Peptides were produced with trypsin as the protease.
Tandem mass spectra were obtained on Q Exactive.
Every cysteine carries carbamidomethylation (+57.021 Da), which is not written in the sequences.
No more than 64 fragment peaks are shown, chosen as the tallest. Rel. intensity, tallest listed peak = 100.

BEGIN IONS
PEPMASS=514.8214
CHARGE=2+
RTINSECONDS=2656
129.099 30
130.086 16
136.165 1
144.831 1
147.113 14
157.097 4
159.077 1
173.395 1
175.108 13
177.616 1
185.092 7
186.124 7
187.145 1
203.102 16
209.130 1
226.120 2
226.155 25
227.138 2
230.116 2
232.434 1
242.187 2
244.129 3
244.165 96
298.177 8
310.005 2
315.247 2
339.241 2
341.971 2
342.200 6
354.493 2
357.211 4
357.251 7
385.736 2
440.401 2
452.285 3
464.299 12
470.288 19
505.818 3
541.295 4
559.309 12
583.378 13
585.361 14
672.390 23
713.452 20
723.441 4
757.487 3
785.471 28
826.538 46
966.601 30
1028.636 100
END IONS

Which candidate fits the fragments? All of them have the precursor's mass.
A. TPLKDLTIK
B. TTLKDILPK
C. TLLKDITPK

The answer is B. Count the b and y ions that match: 2 for A, 11 for B and 4 for C.

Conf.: very strong
Annotation:
1028.64: parent
244.17: y2
826.54: y7
785.47: b7
226.16: y2-H2O
672.39: b6
713.45: y6
203.10: b2
130.09: y1-NH3
147.11: y1
585.36: y5
175.11: a2
464.30: y8^2
559.31: b5
298.18: b3-H2O
185.09: b2-H2O
357.25: y3
342.20: internal DIL
541.30: b5-H2O
357.21: internal LKD
244.13: internal KD
505.82: parent-H2O^2
242.19: internal LK
339.24: y3-H2O
227.14: y2-NH3